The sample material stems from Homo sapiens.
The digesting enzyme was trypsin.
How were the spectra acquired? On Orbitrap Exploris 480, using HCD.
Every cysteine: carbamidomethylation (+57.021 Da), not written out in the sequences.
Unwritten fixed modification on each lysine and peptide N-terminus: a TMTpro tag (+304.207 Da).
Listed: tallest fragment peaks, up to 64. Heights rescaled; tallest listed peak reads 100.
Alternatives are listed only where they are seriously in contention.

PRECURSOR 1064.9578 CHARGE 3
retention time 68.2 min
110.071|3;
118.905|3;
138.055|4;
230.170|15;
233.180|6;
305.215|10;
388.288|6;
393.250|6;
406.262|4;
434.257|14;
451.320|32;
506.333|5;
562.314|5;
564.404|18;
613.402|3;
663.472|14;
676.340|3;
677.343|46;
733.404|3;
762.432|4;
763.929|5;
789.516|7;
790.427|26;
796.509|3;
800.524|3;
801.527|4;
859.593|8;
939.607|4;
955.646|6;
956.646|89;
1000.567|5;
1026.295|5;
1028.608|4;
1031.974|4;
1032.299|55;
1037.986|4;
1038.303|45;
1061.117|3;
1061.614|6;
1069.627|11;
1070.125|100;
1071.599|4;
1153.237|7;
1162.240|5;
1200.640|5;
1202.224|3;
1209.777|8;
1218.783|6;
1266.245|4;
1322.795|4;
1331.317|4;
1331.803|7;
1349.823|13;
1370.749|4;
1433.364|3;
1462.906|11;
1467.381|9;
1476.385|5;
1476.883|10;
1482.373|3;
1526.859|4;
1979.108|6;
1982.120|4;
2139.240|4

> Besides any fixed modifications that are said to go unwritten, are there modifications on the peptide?
Yes, phosphorylation on T14.

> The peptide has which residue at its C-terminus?
Lysine (K).

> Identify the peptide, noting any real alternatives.
EQDLPLAEAVRPKT[Phospho]PPVVIK - 99%

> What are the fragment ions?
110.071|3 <?>;
118.905|3 <?>;
138.055|4 <?>;
230.170|15 <?>;
233.180|6 <?>;
305.215|10 <cleaved tag>;
388.288|6 <?>;
393.250|6 <internal PPVV>;
406.262|4 <a1>;
434.257|14 <b1>;
451.320|32 <y1>;
506.333|5 <internal PPVVI>;
562.314|5 <b2>;
564.404|18 <y2>;
613.402|3 <?>;
663.472|14 <y3>;
676.340|3 <?>;
677.343|46 <b3>;
733.404|3 <?>;
762.432|4 <a4>;
763.929|5 <b11^2>;
789.516|7 <?>;
790.427|26 <b4>;
796.509|3 <?>;
800.524|3 <?>;
801.527|4 <?>;
859.593|8 <y5>;
939.607|4 <?>;
955.646|6 <?>;
956.646|89 <y6>;
1000.567|5 <b6>;
1026.295|5 <?>;
1028.608|4 <b13^2>;
1031.974|4 <?>;
1032.299|55 <prec-98^3>;
1037.986|4 <?>;
1038.303|45 <?>;
1061.117|3 <?>;
1061.614|6 <?>;
1069.627|11 <?>;
1070.125|100 <b14-98^2>;
1071.599|4 <b7>;
1153.237|7 <y16-98^2>;
1162.240|5 <?>;
1200.640|5 <b8>;
1202.224|3 <y16^2>;
1209.777|8 <y17-98^2>;
1218.783|6 <?>;
1266.245|4 <b18-98^2>;
1322.795|4 <b19-98^2>;
1331.317|4 <y19-98^2>;
1331.803|7 <?>;
1349.823|13 <?>;
1370.749|4 <b10>;
1433.364|3 <?>;
1462.906|11 <?>;
1467.381|9 <?>;
1476.385|5 <?>;
1476.883|10 <?>;
1482.373|3 <?>;
1526.859|4 <b11>;
1979.108|6 <?>;
1982.120|4 <?>;
2139.240|4 <b14-98>

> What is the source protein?
Synapse-associated protein 1 (SYAP1, Q96A49), residues 235 to 254.

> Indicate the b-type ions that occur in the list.
b1, b2, b3, b4, b6, b7, b8, b10, b11 and b13.